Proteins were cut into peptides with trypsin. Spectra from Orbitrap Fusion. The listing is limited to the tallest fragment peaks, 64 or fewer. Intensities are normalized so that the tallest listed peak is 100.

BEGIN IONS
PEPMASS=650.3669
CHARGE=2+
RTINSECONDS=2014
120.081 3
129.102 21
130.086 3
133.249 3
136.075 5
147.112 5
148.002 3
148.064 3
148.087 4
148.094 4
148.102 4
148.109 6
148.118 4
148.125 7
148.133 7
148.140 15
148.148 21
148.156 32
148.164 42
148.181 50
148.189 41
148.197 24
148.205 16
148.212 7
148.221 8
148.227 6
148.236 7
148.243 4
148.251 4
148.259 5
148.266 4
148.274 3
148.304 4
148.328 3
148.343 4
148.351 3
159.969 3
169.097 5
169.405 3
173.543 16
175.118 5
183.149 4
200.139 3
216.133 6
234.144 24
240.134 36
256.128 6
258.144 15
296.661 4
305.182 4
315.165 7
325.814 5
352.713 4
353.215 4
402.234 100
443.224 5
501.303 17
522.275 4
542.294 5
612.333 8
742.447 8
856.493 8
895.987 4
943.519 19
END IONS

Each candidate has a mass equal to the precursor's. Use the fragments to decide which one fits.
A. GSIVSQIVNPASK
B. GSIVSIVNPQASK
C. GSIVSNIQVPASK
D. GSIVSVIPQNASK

(C)

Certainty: high
Fragment assignments:
m/z 402.234: y4
m/z 240.134: b3-H2O
m/z 234.144: y2
m/z 129.102: y1-H2O
m/z 943.519: y9
m/z 501.303: y5
m/z 258.144: b3
m/z 612.333: y6-NH3
m/z 742.447: y7
m/z 856.493: y8
m/z 315.165: int SNI
m/z 256.128: int PAS
m/z 216.133: y2-H2O
m/z 147.112: y1
m/z 443.224: int SNIQ
m/z 305.182: y3
m/z 130.086: y1-NH3